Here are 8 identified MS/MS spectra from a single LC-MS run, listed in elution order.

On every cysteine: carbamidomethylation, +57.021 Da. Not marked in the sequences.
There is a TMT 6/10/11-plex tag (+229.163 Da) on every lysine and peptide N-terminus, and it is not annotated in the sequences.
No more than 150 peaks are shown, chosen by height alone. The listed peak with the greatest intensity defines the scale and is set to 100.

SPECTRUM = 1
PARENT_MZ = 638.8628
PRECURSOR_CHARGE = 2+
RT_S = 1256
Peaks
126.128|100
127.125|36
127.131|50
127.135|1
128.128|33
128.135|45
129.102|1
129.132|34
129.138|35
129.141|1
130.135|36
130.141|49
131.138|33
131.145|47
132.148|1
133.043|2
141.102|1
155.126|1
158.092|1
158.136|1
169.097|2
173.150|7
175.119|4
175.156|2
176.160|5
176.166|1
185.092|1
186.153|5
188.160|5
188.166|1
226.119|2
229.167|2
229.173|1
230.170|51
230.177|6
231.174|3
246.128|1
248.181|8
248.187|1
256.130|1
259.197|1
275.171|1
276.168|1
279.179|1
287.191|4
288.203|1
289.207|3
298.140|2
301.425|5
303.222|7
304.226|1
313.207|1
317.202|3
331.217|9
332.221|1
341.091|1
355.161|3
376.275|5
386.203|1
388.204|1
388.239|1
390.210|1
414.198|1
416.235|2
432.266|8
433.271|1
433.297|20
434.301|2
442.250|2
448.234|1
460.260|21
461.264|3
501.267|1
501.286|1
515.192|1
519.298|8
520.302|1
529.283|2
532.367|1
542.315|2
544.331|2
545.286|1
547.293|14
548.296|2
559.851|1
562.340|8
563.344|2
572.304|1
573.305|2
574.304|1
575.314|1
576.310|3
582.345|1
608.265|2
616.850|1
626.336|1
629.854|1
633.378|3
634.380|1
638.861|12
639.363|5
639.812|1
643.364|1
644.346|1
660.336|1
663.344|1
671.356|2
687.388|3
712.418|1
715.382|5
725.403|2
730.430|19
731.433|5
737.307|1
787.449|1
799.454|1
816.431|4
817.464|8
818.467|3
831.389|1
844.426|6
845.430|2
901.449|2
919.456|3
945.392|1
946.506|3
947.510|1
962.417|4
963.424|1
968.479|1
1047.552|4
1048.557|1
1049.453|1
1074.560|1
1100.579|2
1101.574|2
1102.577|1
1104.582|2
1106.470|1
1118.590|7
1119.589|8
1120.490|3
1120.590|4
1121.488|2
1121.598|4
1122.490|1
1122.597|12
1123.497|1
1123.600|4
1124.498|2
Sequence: TESPAEGK
Confidence in the match: firm, 99%
Calculated mass: 1275.7076 Da | Error: +2.7 ppm | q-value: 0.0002 | Measured neutral mass: 1275.711 Da
Explained peaks:
tag reporter: 126.128
tag reporter: 127.125
tag reporter: 127.131
tag reporter: 127.135
tag reporter: 128.128
tag reporter: 128.135
tag reporter: 129.132
tag reporter: 129.138
tag reporter: 129.141
tag reporter: 130.135
tag reporter: 130.141
tag reporter: 131.138
tag reporter: 131.145
tag reporter 13C: 132.148
internal PA-CO: 141.102
internal PA: 169.097
internal SP: 185.092
tag ion: 230.170
tag ion 13C: 231.174
internal SPA: 256.130
internal PAE: 298.140
a(1): 303.222
a(1) 13C: 304.226
b(1): 331.217
b(1) 13C: 332.221
internal PAEG: 355.161
y(1): 376.275
a(2): 432.266
a(2) 13C: 433.271
y(2): 433.297
y(2) 13C: 434.301
b(2)-H2O: 442.250
b(2): 460.260
b(2) 13C: 461.264
a(3): 519.298
a(3) 13C: 520.302
b(3)-H2O: 529.283
y(3)-H2O: 544.331
b(3): 547.293
b(3) 13C: 548.296
y(3): 562.340
y(3) 13C: 563.344
b(4)-H2O: 626.336
p-H2O²⁺: 629.854
y(4): 633.378
y(4) 13C: 634.380
p²⁺: 638.861
p²⁺ 13C: 639.363
b(4): 644.346
a(5): 687.388
y(5)-H2O: 712.418
b(5): 715.382
y(5): 730.430
y(5) 13C: 731.433
y(6)-H2O: 799.454
a(6): 816.431
y(6): 817.464
y(6) 13C: 818.467
b(6): 844.426
b(6) 13C: 845.430
b(7): 901.449
y(7): 946.506
y(7) 13C: 947.510

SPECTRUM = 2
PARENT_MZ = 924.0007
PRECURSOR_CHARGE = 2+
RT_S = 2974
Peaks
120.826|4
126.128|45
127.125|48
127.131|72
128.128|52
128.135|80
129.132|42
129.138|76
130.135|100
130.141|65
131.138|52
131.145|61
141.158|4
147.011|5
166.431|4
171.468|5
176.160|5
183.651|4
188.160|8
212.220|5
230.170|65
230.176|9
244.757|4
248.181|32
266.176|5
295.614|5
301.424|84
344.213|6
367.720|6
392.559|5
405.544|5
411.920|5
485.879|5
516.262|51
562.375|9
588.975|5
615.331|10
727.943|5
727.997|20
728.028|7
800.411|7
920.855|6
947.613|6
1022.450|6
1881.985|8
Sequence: NGDVANLENESKV
Confidence in the match: good, 90%
Calculated mass: 1845.9838 Da | Error: +1.6 ppm | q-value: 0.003 | Source protein: G protein-activated inward rectifier potassium channel 2 (Kcnj6, P48542) | Measured neutral mass: 1845.987 Da
Explained peaks:
tag reporter: 126.128
tag reporter: 127.125
tag reporter: 127.131
tag reporter: 128.128
tag reporter: 128.135
tag reporter: 129.132
tag reporter: 129.138
tag reporter: 130.135
tag reporter: 130.141
tag reporter: 131.138
tag reporter: 131.145
tag ion: 230.170
b(1): 344.213
b(3): 516.262
y(3): 562.375
b(4): 615.331
b(6): 800.411

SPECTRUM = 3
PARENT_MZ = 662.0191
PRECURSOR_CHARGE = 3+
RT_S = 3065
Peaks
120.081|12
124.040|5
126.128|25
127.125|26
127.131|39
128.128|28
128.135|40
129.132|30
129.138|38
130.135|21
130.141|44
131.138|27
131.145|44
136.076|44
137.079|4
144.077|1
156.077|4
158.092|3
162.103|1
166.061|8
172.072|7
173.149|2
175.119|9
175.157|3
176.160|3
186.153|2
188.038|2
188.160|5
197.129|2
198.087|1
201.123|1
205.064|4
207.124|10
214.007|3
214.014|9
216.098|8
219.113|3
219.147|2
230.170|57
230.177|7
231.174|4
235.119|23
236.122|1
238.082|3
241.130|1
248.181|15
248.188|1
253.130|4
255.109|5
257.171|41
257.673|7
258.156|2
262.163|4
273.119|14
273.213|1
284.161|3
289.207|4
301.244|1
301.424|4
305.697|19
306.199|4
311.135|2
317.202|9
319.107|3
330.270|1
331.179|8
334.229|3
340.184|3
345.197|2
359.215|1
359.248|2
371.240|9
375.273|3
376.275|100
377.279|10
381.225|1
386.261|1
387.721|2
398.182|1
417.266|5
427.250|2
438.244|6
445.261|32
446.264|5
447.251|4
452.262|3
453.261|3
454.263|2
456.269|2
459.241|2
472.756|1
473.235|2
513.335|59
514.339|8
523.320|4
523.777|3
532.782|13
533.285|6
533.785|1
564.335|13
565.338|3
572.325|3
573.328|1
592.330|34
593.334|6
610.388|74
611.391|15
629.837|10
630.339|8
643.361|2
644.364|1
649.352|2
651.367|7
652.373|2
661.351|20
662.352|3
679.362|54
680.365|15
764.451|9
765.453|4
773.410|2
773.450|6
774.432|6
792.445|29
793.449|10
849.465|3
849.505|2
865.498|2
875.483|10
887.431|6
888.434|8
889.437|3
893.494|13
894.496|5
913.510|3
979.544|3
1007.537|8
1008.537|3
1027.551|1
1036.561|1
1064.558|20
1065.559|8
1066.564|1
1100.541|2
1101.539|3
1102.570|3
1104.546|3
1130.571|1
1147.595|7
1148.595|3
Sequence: SQFSLTNGM(ox)YPHK
Confidence in the match: firm, 99%
Calculated mass: 1983.0290 Da | Error: +3.3 ppm | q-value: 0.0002 | Source protein: Large ribosomal subunit protein eL6 (Rpl6, P47911) | Measured neutral mass: 1983.035 Da
Explained peaks:
immonium F: 120.081
tag reporter: 126.128
tag reporter: 127.125
tag reporter: 127.131
tag reporter: 128.128
tag reporter: 128.135
tag reporter: 129.132
tag reporter: 129.138
tag reporter: 130.135
tag reporter: 130.141
tag reporter: 131.138
tag reporter: 131.145
immonium Y: 136.076
immonium Y 13C: 137.079
internal NG-CO: 144.077
internal NG: 172.072
internal TN-H2O: 198.087
internal SL: 201.123
internal GM(ox): 205.064
internal PH-CO: 207.124
internal TN: 216.098
tag ion: 230.170
tag ion 13C: 231.174
internal PH: 235.119
internal PH 13C: 236.122
internal TNG-H2O: 255.109
y(2)²⁺: 257.171
y(2)²⁺ 13C: 257.673
internal TNG: 273.119
a(1): 289.207
y(3)²⁺: 305.697
y(3)²⁺ 13C: 306.199
b(1): 317.202
internal NGM(ox): 319.107
y(1)-NH3: 359.248
y(1): 376.275
y(1) 13C: 377.279
internal YPH: 398.182
a(2): 417.266
b(2)-H2O: 427.250
b(2): 445.261
b(2) 13C: 446.264
y(2): 513.335
y(2) 13C: 514.339
a(3): 564.335
a(3) 13C: 565.338
b(3): 592.330
b(3) 13C: 593.334
y(3): 610.388
y(3) 13C: 611.391
a(4): 651.367
a(4) 13C: 652.373
b(4): 679.362
b(4) 13C: 680.365
a(5): 764.451
a(5) 13C: 765.453
y(4): 773.450
b(5)-H2O: 774.432
b(5): 792.445
b(5) 13C: 793.449
a(6): 865.498
b(6)-H2O: 875.483
b(6): 893.494
b(6) 13C: 894.496
y(6)-CH4SO: 913.510
a(7): 979.544
b(7): 1007.537
b(7) 13C: 1008.537
y(7)-CH4SO: 1027.551
a(8): 1036.561
b(8): 1064.558
b(8) 13C: 1065.559
b(8) 13C2: 1066.564
b(9)-CH4SO: 1147.595
b(9)-CH4SO 13C: 1148.595

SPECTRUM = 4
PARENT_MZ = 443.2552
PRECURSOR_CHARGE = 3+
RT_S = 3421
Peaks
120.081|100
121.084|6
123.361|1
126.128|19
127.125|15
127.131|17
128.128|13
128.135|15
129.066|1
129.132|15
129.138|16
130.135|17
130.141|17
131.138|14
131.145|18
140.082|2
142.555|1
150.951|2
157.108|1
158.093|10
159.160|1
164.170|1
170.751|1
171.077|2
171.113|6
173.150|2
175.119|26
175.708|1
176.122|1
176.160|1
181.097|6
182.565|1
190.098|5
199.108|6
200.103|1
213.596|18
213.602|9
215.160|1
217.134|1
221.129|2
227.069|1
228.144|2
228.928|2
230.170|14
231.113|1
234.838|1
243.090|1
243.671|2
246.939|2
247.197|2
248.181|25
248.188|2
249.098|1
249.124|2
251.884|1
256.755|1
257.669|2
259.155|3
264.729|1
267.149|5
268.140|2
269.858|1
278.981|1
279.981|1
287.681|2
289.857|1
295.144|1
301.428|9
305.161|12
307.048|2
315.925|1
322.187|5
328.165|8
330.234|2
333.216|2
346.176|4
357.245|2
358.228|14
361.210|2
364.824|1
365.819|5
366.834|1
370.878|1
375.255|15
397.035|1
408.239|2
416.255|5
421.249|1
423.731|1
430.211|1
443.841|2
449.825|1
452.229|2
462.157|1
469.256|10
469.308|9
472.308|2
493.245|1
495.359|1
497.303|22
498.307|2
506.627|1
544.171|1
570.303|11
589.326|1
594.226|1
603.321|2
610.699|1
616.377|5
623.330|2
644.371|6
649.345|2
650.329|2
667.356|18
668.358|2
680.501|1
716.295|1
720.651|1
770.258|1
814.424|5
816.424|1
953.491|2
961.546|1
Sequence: QRFPTFFR
Confidence in the match: firm, 99%
Calculated mass: 1326.7400 Da | Error: +2.9 ppm | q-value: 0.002 | Source protein: Gamma-aminobutyric acid type B receptor subunit 1 (Gabbr1, Q9WV18) | Measured neutral mass: 1326.744 Da
Explained peaks:
immonium F: 120.081
immonium F 13C: 121.084
tag reporter: 126.128
tag reporter: 127.125
tag reporter: 127.131
tag reporter: 128.128
tag reporter: 128.135
tag reporter: 129.132
tag reporter: 129.138
tag reporter: 130.135
tag reporter: 130.141
tag reporter: 131.138
tag reporter: 131.145
y(1)-H2O: 157.108
y(1)-NH3: 158.093
internal PT-CO: 171.113
y(1): 175.119
y(1) 13C: 176.122
internal PT-H2O: 181.097
internal PT: 199.108
internal TF-CO: 221.129
tag ion: 230.170
internal TF-H2O: 231.113
internal TF: 249.124
b(2)²⁺: 257.669
internal FF-CO: 267.149
internal FF: 295.144
y(2)-NH3: 305.161
y(2): 322.187
internal FPT-H2O: 328.165
a(1): 330.234
internal FPT: 346.176
b(1): 358.228
b(5)-H2O²⁺: 421.249
y(3)-NH3: 452.229
y(3): 469.256
internal FPTF: 493.245
b(2)-NH3: 497.303
b(2)-NH3 13C: 498.307
y(4): 570.303
b(3)-NH3: 644.371
y(5)-H2O: 649.345
y(5)-NH3: 650.329
y(5): 667.356
y(5) 13C: 668.358
y(6): 814.424
y(7)-NH3: 953.491

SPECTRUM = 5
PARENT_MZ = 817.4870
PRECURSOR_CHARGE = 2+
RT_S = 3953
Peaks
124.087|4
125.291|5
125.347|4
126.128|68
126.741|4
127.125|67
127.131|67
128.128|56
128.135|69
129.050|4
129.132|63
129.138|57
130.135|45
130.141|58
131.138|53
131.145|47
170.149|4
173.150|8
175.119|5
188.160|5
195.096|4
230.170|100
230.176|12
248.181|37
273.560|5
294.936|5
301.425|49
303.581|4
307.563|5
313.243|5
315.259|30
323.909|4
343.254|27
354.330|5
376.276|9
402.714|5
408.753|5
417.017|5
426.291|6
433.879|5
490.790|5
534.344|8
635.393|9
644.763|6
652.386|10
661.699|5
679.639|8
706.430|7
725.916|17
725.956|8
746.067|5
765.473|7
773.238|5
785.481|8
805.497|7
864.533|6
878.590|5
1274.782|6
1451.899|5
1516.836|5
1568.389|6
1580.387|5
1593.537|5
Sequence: LM(ox)PEIVATASK
Confidence in the match: firm, 99%
Calculated mass: 1632.9526 Da | Error: +4.2 ppm | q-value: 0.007 | Source protein: Stalled ribosome sensor GCN1 (Gcn1, E9PVA8) | Measured neutral mass: 1632.959 Da
Explained peaks:
tag reporter: 126.128
tag reporter: 127.125
tag reporter: 127.131
tag reporter: 128.128
tag reporter: 128.135
tag reporter: 129.132
tag reporter: 129.138
tag reporter: 130.135
tag reporter: 130.141
tag reporter: 131.138
tag reporter: 131.145
tag ion: 230.170
a(1): 315.259
b(1): 343.254
y(1): 376.276
b(2)-CH4SO: 426.291
y(3): 534.344
y(4): 635.393
b(4)-CH4SO: 652.386
y(5): 706.430
b(5)-CH4SO: 765.473
p-CH4SO²⁺: 785.481
y(6): 805.497
b(6)-CH4SO: 864.533

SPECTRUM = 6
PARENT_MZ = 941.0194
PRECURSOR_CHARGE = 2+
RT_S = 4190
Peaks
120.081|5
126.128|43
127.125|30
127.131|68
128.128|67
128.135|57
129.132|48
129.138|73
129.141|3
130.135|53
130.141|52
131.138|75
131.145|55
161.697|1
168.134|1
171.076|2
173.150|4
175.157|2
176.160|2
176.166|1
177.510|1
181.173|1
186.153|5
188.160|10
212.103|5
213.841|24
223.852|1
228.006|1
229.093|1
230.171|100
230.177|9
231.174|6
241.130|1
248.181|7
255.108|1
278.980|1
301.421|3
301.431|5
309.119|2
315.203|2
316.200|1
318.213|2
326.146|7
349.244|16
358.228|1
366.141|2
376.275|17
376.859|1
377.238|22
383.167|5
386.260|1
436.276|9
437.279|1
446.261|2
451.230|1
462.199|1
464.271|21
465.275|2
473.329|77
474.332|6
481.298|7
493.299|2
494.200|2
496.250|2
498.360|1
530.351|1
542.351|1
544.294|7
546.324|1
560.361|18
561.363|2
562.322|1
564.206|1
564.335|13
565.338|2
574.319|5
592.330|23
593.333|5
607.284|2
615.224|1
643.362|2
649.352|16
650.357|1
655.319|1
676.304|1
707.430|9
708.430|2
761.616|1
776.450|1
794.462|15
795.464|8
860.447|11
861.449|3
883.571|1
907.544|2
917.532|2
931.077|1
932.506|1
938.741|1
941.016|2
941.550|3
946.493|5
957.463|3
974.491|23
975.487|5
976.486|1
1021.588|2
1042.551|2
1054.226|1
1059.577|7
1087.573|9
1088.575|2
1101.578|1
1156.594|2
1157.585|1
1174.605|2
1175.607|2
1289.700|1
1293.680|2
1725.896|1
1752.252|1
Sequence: FSQGPNNISFSPK
Confidence in the match: firm, 99%
Calculated mass: 1880.0198 Da | Error: +2.4 ppm | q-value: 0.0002 | Source protein: Protein mono-ADP-ribosyltransferase PARP4 (Parp4, E9PYK3) | Measured neutral mass: 1880.024 Da
Explained peaks:
immonium F: 120.081
tag reporter: 126.128
tag reporter: 127.125
tag reporter: 127.131
tag reporter: 128.128
tag reporter: 128.135
tag reporter: 129.132
tag reporter: 129.138
tag reporter: 129.141
tag reporter: 130.135
tag reporter: 130.141
tag reporter: 131.138
tag reporter: 131.145
internal PN: 212.103
internal NN: 229.093
tag ion: 230.171
tag ion 13C: 231.174
internal PNN: 326.146
a(1): 349.244
y(1): 376.275
b(1): 377.238
internal GPNN: 383.167
a(2): 436.276
a(2) 13C: 437.279
b(2)-H2O: 446.261
b(2): 464.271
b(2) 13C: 465.275
y(2): 473.329
y(2) 13C: 474.332
y(3)-H2O: 542.351
y(3): 560.361
y(3) 13C: 561.363
a(3): 564.335
a(3) 13C: 565.338
b(3)-H2O: 574.319
b(3): 592.330
b(3) 13C: 593.333
b(4): 649.352
b(4) 13C: 650.357
y(4): 707.430
y(4) 13C: 708.430
y(5)-H2O: 776.450
y(5): 794.462
y(5) 13C: 795.464
b(6): 860.447
b(6) 13C: 861.449
y(6): 907.544
p-NH3²⁺: 932.506
p²⁺: 941.016
a(7): 946.493
b(7)-NH3: 957.463
b(7): 974.491
b(7) 13C: 975.487
b(7) 13C2: 976.486
y(7): 1021.588
a(8): 1059.577
b(8): 1087.573
b(8) 13C: 1088.575
b(9)-H2O: 1156.594
b(9): 1174.605
b(9) 13C: 1175.607
y(10): 1289.700

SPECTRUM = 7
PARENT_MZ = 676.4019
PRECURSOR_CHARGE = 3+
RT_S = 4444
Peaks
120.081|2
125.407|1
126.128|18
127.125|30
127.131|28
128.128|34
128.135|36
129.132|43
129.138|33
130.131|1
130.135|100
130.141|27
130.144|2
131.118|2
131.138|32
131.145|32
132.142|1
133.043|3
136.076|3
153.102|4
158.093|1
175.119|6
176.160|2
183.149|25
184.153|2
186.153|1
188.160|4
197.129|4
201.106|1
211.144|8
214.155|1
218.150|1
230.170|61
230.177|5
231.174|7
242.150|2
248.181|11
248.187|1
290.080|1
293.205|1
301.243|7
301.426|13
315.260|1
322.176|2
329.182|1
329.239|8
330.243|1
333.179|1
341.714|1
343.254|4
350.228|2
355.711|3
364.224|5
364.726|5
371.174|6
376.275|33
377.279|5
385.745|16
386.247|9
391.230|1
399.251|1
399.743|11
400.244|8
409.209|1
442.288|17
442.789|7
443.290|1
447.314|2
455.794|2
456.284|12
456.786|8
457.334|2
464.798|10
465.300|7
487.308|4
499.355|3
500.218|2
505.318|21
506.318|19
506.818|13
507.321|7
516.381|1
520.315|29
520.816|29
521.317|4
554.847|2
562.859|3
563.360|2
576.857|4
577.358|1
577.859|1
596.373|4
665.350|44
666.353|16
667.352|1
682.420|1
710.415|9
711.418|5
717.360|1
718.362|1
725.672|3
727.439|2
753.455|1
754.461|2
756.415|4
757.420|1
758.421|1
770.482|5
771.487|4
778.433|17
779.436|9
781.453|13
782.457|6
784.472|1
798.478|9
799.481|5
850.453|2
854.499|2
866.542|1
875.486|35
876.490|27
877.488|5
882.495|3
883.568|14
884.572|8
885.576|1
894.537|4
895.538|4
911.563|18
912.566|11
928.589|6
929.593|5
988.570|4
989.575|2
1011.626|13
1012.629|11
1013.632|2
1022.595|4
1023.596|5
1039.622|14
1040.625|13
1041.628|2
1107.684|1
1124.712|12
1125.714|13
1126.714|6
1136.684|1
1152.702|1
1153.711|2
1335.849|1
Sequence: LRNNALQLPLCEK
Confidence in the match: firm, 99%
Calculated mass: 2026.1763 Da | Error: +3.7 ppm | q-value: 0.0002 | Source protein: SNF-related serine/threonine-protein kinase (Snrk, Q8VDU5) | Measured neutral mass: 2026.184 Da
Explained peaks:
tag reporter: 126.128
tag reporter: 127.125
tag reporter: 127.131
tag reporter: 128.128
tag reporter: 128.135
tag reporter: 129.132
tag reporter: 129.138
tag reporter: 130.131
tag reporter: 130.135
tag reporter: 130.141
tag reporter: 130.144
tag reporter: 131.138
tag reporter: 131.145
tag reporter 13C: 132.142
immonium C(cam): 133.043
internal LP-CO: 183.149
internal LP-CO 13C: 184.153
internal LP: 211.144
internal LQ-CO: 214.155
tag ion: 230.170
tag ion 13C: 231.174
internal LQ: 242.150
internal CE: 290.080
a(1): 315.260
y(3)²⁺: 333.179
b(1): 343.254
b(4)-NH3²⁺: 355.711
b(4)²⁺: 364.224
internal PLC: 371.174
y(1): 376.275
y(1) 13C: 377.279
b(5)-NH3²⁺: 391.230
b(5)²⁺: 399.743
b(5)²⁺ 13C: 400.244
b(6)²⁺: 456.284
b(6)²⁺ 13C: 456.786
y(2)-H2O: 487.308
b(2): 499.355
internal PLCE: 500.218
y(2): 505.318
b(7)²⁺: 520.315
b(7)²⁺ 13C: 520.816
b(7)²⁺ 13C2: 521.317
b(8)²⁺: 576.857
b(8)²⁺ 13C: 577.358
b(8)²⁺ 13C2: 577.859
b(3)-NH3: 596.373
y(3): 665.350
y(3) 13C: 666.353
y(3) 13C2: 667.352
b(4)-NH3: 710.415
b(4)-NH3 13C: 711.418
b(4): 727.439
y(11)-NH3²⁺: 756.415
a(5): 770.482
a(5) 13C: 771.487
y(4): 778.433
y(4) 13C: 779.436
b(5)-NH3: 781.453
b(5)-NH3 13C: 782.457
b(5): 798.478
b(5) 13C: 799.481
y(5): 875.486
y(5) 13C: 876.490
y(5) 13C2: 877.488
a(6): 883.568
a(6) 13C: 884.572
a(6) 13C2: 885.576
b(6)-NH3: 894.537
b(6)-NH3 13C: 895.538
b(6): 911.563
b(6) 13C: 912.566
y(6): 988.570
y(6) 13C: 989.575
a(7): 1011.626
a(7) 13C: 1012.629
a(7) 13C2: 1013.632
b(7)-NH3: 1022.595
b(7)-NH3 13C: 1023.596
b(7): 1039.622
b(7) 13C: 1040.625
b(7) 13C2: 1041.628
a(8): 1124.712
a(8) 13C: 1125.714
a(8) 13C2: 1126.714
b(8): 1152.702
b(8) 13C: 1153.711

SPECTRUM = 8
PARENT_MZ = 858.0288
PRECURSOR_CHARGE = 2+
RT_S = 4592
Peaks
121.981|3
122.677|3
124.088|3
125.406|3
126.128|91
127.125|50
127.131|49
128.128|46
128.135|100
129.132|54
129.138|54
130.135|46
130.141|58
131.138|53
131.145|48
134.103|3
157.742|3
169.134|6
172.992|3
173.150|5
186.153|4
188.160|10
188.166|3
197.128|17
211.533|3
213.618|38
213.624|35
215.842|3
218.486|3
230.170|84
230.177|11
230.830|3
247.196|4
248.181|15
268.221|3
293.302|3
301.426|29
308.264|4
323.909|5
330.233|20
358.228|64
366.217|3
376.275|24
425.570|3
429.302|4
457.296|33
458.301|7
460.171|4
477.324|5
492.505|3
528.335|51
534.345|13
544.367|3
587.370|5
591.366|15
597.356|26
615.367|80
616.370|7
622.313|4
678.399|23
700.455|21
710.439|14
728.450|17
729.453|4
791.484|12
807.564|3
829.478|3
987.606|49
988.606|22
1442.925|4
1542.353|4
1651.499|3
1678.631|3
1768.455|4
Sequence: QVASIPVLSGGTK
Confidence in the match: firm, 99%
Calculated mass: 1714.0395 Da | Error: +2.1 ppm | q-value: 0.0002 | Source protein: Intermembrane lipid transfer protein VPS13C (Vps13c, Q8BX70) | Measured neutral mass: 1714.043 Da
Explained peaks:
tag reporter: 126.128
tag reporter: 127.125
tag reporter: 127.131
tag reporter: 128.128
tag reporter: 128.135
tag reporter: 129.132
tag reporter: 129.138
tag reporter: 130.135
tag reporter: 130.141
tag reporter: 131.138
tag reporter: 131.145
internal PV-CO: 169.134
internal PV: 197.128
tag ion: 230.170
a(1): 330.233
b(1): 358.228
y(1): 376.275
a(2): 429.302
b(2): 457.296
b(2) 13C: 458.301
y(2): 477.324
b(3): 528.335
y(3): 534.345
a(4): 587.370
y(4): 591.366
b(4)-H2O: 597.356
b(4): 615.367
b(4) 13C: 616.370
y(5): 678.399
a(5): 700.455
b(5)-H2O: 710.439
b(5): 728.450
b(5) 13C: 729.453
y(6): 791.484
y(8): 987.606
y(8) 13C: 988.606

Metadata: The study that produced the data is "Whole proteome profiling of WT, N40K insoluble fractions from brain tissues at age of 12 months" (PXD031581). Sample: Mus musculus. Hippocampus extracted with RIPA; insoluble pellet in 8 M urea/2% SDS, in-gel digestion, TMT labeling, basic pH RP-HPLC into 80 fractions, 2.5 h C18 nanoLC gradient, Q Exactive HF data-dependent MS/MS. Conditions of this sample: run type: fraction series; material: hippocampus; time: 12 months of age; extract: RIPA-insoluble fraction (8 M urea, 2% SDS); tmt mix: wild type and N40K transgenic; fraction: 25. The digestion used trypsin. Instrument: Q Exactive HF, HCD.